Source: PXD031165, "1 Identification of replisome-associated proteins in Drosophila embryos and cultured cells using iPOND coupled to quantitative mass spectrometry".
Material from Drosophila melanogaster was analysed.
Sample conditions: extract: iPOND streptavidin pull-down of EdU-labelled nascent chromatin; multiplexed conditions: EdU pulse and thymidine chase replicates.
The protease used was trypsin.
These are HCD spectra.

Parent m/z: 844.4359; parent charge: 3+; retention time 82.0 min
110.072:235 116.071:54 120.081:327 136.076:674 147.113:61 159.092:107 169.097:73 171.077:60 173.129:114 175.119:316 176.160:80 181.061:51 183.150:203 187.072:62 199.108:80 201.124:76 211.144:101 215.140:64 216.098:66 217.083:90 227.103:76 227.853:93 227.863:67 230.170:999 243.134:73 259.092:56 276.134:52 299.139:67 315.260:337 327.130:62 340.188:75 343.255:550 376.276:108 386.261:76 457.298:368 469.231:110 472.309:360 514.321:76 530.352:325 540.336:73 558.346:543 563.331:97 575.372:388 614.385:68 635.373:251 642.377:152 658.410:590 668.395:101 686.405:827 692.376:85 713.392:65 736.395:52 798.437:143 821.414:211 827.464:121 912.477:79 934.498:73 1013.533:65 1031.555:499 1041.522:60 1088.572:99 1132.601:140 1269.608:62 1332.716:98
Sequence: NK[TMT6plex]YYGGESASITPLEELFQR [0.99]
Mods: a TMT 6/10/11-plex tag on K2
Molecular formula: C111[13C]4H176N27[15N]O36
Calculated mass: 2530.2907 Da
Precursor error: -1.9 ppm
Bonds covered: 13 of 19
From protein: Rab GDP dissociation inhibitor (Gdi, Q24349)
Protein positions: 37-56
Order not fixed by the main ion series: N1-K2, S8-A9, S10-I11, L17-Q19
Fragment annotation:
110.072 235 ?
116.071 54 ?
120.081 327 immonium F
136.076 674 immonium Y
147.113 61 ?
159.092 107 ?
169.097 73 ?
171.077 60 ?
173.129 114 ?
175.119 316 y1
176.160 80 ?
181.061 51 ?
183.150 203 ?
187.072 62 ?
199.108 80 ?
201.124 76 ?
211.144 101 ?
215.140 64 ?
216.098 66 ?
217.083 90 ?
227.103 76 ?
227.853 93 ?
227.863 67 ?
230.170 999 whole tag
243.134 73 ?
259.092 56 ?
276.134 52 ?
299.139 67 ?
315.260 337 ?
327.130 62 ?
340.188 75 internal-PLE
343.255 550 ?
376.276 108 ?
386.261 76 ?
457.298 368 ?
469.231 110 internal-PLEE
472.309 360 b2
514.321 76 ?
530.352 325 ?
540.336 73 ?
558.346 543 ?
563.331 97 y4
575.372 388 ?
614.385 68 ?
635.373 251 b3
642.377 152 ?
658.410 590 ?
668.395 101 ?
686.405 827 ?
692.376 85 y5
713.392 65 ?
736.395 52 ?
798.437 143 b4
821.414 211 y6
827.464 121 ?
912.477 79 b6
934.498 73 y7
1013.533 65 a7
1031.555 499 y8
1041.522 60 b7
1088.572 99 ?
1132.601 140 y9
1269.608 62 b10-NH3
1332.716 98 y11